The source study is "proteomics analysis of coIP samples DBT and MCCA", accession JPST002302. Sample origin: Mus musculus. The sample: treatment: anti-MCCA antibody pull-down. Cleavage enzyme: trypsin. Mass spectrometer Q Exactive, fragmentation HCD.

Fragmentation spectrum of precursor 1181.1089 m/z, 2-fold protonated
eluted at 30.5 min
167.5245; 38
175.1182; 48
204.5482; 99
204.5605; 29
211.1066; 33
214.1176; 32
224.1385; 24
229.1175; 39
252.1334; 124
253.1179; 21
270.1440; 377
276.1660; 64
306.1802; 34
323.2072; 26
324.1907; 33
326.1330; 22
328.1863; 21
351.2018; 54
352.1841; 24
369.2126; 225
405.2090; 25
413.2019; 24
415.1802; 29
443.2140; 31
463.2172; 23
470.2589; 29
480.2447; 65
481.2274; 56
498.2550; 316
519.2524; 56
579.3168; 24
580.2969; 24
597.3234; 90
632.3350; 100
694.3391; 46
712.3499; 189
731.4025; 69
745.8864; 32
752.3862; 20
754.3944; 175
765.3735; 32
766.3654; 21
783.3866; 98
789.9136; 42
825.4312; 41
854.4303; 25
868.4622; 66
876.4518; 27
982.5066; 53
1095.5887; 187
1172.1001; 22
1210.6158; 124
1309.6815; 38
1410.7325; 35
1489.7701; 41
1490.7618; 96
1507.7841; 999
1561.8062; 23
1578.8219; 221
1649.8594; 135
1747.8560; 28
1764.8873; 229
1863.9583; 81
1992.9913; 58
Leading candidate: unknown
Observed mass: 2360.203 Da